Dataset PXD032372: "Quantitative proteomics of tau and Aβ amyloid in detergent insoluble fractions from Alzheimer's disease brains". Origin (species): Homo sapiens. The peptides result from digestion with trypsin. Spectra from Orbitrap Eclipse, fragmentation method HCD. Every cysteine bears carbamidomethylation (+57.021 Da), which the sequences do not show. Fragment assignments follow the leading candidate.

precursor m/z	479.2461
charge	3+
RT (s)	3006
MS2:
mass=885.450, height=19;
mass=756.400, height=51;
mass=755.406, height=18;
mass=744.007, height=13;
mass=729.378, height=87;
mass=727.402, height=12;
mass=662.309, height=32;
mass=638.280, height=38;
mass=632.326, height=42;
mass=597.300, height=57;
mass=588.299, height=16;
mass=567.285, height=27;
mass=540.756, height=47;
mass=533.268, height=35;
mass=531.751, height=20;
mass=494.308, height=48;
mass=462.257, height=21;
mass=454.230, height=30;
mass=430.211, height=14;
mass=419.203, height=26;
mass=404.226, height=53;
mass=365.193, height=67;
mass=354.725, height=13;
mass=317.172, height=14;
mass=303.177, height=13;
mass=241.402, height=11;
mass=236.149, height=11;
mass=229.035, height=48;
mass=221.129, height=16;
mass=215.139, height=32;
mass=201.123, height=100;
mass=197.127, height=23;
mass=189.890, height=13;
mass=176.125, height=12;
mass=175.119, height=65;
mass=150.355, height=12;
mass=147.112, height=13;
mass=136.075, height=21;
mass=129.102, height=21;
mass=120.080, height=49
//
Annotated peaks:
175.12: y1
303.18: y2
404.23: y3
533.27: y4
662.31: y5
540.76: y8 2+
597.30: y9 2+
531.75: y8-H2O 2+
588.30: y9-H2O 2+
494.31: b4-H2O
756.40: b6-H2O
885.45: b7-H2O
215.14: a2
419.20: RFD internal
120.08: immonium F
176.13: y1 isotope
Suggested sequence: ELIRFDEETQR
Certainty: 0.99
Molecular formula: C61H98N18O22
Theoretical neutral mass: 1434.7103 Da
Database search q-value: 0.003
Protein's organism: Homo sapiens
Observed mass: 1434.716 Da